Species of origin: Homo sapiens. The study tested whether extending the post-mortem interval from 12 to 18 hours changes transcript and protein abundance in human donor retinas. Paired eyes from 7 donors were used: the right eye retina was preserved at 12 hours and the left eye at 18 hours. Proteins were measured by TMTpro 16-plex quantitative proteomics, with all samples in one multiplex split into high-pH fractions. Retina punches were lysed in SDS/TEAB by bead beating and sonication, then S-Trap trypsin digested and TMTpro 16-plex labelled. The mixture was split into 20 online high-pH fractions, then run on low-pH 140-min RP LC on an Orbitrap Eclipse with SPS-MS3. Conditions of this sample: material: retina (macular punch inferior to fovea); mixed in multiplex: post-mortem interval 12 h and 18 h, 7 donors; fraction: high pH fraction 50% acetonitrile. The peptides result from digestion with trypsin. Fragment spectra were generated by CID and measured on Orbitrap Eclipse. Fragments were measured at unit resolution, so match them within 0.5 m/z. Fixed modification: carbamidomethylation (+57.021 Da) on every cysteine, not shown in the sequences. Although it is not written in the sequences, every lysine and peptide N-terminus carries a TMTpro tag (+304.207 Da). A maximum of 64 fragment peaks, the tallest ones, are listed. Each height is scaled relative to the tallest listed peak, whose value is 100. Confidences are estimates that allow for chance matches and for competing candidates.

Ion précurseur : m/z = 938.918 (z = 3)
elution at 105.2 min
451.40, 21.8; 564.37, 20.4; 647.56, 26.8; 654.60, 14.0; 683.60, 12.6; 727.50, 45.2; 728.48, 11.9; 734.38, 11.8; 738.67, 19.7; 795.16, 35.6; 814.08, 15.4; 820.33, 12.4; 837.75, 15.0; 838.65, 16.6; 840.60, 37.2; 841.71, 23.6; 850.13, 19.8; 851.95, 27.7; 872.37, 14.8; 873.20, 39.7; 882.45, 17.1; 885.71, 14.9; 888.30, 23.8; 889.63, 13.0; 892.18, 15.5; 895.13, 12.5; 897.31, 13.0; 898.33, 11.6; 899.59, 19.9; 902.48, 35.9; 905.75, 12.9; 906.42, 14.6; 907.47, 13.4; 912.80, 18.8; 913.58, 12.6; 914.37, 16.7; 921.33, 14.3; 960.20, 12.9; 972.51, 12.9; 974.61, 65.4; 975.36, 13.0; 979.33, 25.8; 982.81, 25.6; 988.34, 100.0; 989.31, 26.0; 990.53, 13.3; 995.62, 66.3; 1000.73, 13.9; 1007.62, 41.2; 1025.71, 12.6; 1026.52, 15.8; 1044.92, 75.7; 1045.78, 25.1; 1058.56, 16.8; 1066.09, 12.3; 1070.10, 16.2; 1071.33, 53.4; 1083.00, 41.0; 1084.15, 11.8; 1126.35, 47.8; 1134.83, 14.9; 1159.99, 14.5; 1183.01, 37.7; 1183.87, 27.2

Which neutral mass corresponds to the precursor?
Multiplying (m/z − 1.00728) by 3 gives a neutral mass of 2813.732 Da.

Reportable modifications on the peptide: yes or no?
Negative.

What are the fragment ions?
y1 +K 451.40
y2 +L 564.37
y3 +Y 727.50
y4 +I 840.60
b6^2 654.60
b8^2 +PA 738.67
b9^2 +L 795.16
b10^2 +S 838.65
b13^2 +SLV 988.34
b14^2 +I 1044.92
b15^2 +Y 1126.35
b16^2 +L 1183.01
b11-18^2 873.20
y3 iso1 728.48
y4 iso1 841.71

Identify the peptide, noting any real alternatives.
SKPILCPALSSLVIYLK
Probability: 0.99
Could also be: none